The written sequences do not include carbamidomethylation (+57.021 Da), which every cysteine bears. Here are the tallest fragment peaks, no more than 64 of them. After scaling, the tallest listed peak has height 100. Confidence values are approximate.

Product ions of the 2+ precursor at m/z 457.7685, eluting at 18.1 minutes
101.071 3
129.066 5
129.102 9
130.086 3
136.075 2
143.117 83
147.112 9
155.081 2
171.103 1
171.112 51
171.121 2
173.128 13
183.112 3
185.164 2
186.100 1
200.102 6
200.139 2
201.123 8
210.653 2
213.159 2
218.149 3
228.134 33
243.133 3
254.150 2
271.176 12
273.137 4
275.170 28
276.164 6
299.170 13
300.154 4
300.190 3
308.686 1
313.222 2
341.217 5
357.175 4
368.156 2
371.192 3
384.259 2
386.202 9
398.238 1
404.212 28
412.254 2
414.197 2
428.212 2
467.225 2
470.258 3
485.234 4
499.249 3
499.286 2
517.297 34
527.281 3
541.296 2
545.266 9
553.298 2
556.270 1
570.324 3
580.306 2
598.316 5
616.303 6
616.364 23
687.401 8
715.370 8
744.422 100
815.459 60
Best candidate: VAGAVIEGAK, 99%
Formula: C40H71N11O13 | Monoisotopic mass: 913.5233 Da | Bond coverage: 9 of 9 | Order not shown by the fragments: none
Labelled peaks: 101.071 -> int AG-CO, 129.066 -> int AG, 129.102 -> y1-H2O+, 130.086 -> y1-NH3+, 143.117 -> a2+, 147.112 -> y1+, 171.112 -> b2+, 185.164 -> int VI-CO, 200.102 -> int AGA, 200.139 -> a3+, 201.123 -> y2-NH3+, 213.159 -> int VI, 218.149 -> y2+, 228.134 -> b3+, 243.133 -> int IE, 271.176 -> a4+, 275.170 -> y3+, 299.170 -> b4+, 300.154 -> int IEG, 308.686 -> y6++, 341.217 -> int GAVI, 371.192 -> int IEGA, 386.202 -> y4-H2O+, 398.238 -> b5+, 404.212 -> y4+, 499.286 -> y5-H2O+, 517.297 -> y5+, 616.364 -> y6+, 687.401 -> y7+, 744.422 -> y8+, 815.459 -> y9+

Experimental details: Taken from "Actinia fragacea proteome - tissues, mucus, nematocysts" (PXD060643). The analysed material came from Actinia fragacea. Sample conditions: extract: SDT buffer protein extract, trypsin digest. The digest was prepared with trypsin. Mass spectrometer Q Exactive HF, fragmentation HCD.